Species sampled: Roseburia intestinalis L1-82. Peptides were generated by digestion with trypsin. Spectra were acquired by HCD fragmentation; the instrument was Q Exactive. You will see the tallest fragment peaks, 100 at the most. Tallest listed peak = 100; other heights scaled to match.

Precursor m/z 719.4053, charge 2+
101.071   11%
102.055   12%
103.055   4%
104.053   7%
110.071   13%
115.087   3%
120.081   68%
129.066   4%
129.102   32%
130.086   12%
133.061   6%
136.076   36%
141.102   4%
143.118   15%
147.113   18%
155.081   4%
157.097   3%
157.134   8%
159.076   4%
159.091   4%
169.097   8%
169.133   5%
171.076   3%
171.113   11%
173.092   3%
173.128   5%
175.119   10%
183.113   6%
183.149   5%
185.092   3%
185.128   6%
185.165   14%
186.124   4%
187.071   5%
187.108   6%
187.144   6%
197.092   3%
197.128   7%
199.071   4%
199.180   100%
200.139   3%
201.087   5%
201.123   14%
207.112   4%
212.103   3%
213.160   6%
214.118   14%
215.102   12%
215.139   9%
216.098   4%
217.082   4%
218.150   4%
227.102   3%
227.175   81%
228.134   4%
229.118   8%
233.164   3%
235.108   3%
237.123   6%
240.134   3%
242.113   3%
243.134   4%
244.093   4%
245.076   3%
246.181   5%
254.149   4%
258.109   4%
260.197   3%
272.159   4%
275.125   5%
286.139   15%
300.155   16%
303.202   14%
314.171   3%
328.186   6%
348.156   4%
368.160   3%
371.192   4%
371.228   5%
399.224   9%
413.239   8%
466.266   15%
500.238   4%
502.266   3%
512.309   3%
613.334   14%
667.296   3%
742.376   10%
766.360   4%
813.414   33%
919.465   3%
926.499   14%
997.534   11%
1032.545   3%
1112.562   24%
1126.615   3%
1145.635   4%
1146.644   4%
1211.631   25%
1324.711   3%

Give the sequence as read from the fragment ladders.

The neutral mass of the precursor (m/z 719.4053, 2+) is 1436.796 Da.

The y series is read from the C-terminus and starts from water plus a proton (19.018):
y1 147.113: +128.095 = K
y2 246.181: +99.068 = V
y3 303.202: +57.021 = G
y4 466.266: +163.064 = Y
y5 613.334: +147.068 = F
y6 742.376: +129.042 = E
y7 813.414: +71.038 = A
y8 926.499: +113.085 = L/I
y9 997.534: +71.035 = A
y10 1112.562: +115.028 = D
y11 1211.631: +99.069 = V
y12 1324.711: +113.080 = L/I
Difference between MH+ and the last y ion: 113.09 = L/I

b series, N-terminal residue first, counted from a proton (1.007):
b2 227.175: +226.168 = possibly L/I + L/I
b(n) 512.309: +285.134 = possibly E + R, or V + W

The peptide in the match is ILVDAIAEFYGVK, at 1436.792 Da by calculation. The masses do not tell L from I, so that choice is not read from the ladders.

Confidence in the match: confident
Matched peaks: 102.055 = Imm-E; 120.081 = Imm-F; 129.102 = y1-H2O; 130.086 = y1-NH3; 136.076 = Imm-Y; 147.113 = y1; 157.097 = GV internal; 157.134 = AI-CO internal; 159.076 = DA-CO internal; 173.092 = AE-CO internal; 185.128 = AI internal; 185.165 = LV-CO internal; 187.071 = DA internal; 187.108 = VD-CO internal; 199.180 = a2; 201.087 = AE internal; 213.160 = LV internal; 215.102 = VD internal; 227.175 = b2; 246.181 = y2; 286.139 = VDA internal; 300.155 = DAI internal; 303.202 = y3; 314.171 = IAE internal; 328.186 = LVD internal; 348.156 = AEF internal; 368.160 = FYG internal; 371.192 = DAIA internal; 399.224 = LVDA internal; 466.266 = y4; 512.309 = b5; 613.334 = y5; 742.376 = y6; 813.414 = y7; 926.499 = y8; 997.534 = y9; 1112.562 = y10; 1211.631 = y11; 1324.711 = y12